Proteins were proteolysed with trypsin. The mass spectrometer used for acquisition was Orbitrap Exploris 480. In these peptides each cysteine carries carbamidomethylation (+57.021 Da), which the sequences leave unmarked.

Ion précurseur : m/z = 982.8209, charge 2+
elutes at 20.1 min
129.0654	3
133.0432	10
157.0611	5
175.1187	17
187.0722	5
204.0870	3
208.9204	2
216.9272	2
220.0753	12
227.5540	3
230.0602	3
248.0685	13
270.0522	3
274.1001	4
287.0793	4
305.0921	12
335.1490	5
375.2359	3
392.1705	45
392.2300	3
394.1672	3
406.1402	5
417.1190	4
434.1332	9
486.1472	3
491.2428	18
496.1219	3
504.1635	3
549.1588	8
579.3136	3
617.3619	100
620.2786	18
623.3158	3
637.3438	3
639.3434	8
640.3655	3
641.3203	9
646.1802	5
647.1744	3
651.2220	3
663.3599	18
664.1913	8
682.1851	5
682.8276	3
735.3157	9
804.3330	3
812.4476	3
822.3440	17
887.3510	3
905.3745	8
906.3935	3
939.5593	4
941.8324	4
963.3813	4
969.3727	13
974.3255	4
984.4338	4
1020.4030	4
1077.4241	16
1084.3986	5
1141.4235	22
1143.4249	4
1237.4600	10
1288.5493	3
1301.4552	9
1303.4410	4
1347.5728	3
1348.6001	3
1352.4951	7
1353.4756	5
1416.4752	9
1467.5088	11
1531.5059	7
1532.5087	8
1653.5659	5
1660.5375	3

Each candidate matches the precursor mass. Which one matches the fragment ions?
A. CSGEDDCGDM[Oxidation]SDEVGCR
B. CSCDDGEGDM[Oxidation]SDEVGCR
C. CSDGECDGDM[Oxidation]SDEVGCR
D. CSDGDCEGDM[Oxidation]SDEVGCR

Result: A, CSGEDDCGDM[Oxidation]SDEVGCR.

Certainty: 0.99
What each peak is: 133.0432 -> a1+ | 175.1187 -> y1+ | 187.0722 -> internal GE | 220.0753 -> a2+ | 230.0602 -> b2-H2O+ | 248.0685 -> b2+ | 287.0793 -> b3-H2O+ | 305.0921 -> b3+ | 335.1490 -> y2+ | 392.1705 -> y3+ | 406.1402 -> a4+ | 434.1332 -> b4+ | 491.2428 -> y4+ | 549.1588 -> b5+ | 620.2786 -> y5+ | 646.1802 -> b6-H2O+ | 651.2220 -> y11++ | 664.1913 -> b6+ | 735.3157 -> y6+ | 804.3330 -> y7-H2O+ | 822.3440 -> y7+ | 905.3745 -> y8-CH4SO+ | 969.3727 -> y8+ | 974.3255 -> precursor-NH3++ | 1020.4030 -> y9-CH4SO+ | 1077.4241 -> y10-CH4SO+ | 1084.3986 -> y9+ | 1141.4235 -> y10+ | 1237.4600 -> y11-CH4SO+ | 1301.4552 -> y11+ | 1416.4752 -> y12+ | 1467.5088 -> y13-CH4SO+ | 1531.5059 -> y13+ | 1532.5087 -> y13+ isotope | 1653.5659 -> y15-CH4SO+ | 1660.5375 -> y14+